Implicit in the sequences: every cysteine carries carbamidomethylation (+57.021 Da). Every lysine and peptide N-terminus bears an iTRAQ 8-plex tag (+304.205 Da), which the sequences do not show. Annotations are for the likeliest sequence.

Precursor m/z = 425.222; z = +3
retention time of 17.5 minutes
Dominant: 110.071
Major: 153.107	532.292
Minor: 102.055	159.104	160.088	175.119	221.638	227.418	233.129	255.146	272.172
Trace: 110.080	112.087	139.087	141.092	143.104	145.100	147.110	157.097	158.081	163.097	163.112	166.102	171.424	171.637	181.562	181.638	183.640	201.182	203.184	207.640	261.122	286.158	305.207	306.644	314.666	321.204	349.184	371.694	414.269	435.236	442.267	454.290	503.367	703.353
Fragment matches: 110.071 -> immonium H, 532.292 -> y4, 221.638 -> b1 2+, 102.055 -> immonium E, 272.172 -> y2, 255.146 -> y2-NH3, 175.119 -> y1, 233.129 -> internal-PY-CO, 703.353 -> y6, 442.267 -> b1, 414.269 -> a1, 435.236 -> y3, 286.158 -> b2 2+, 261.122 -> internal-PY, 314.666 -> b3 2+, 112.087 -> immonium R-NH3, 371.694 -> b4 2+
Putative IDs:
* HEGNPYPR, near certain
Modifications: only the fixed ones; Elemental formula: C49[13C]7H84N17[15N]O16; Share of listed intensity explained: 55%; Cleavages seen: 7 of 7; Measured neutral mass: 1272.644 Da; Residues the ladder does not order: none

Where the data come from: Organism of origin: Capra hircus. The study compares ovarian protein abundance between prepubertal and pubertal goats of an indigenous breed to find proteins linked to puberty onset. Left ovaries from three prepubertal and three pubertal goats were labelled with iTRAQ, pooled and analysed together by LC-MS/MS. Experimental condition: strain: Anhui white goat; material: ovary; itraq mix: prepubertal and pubertal ovaries. Proteolysis: trypsin. These spectra were measured on Q Exactive HF.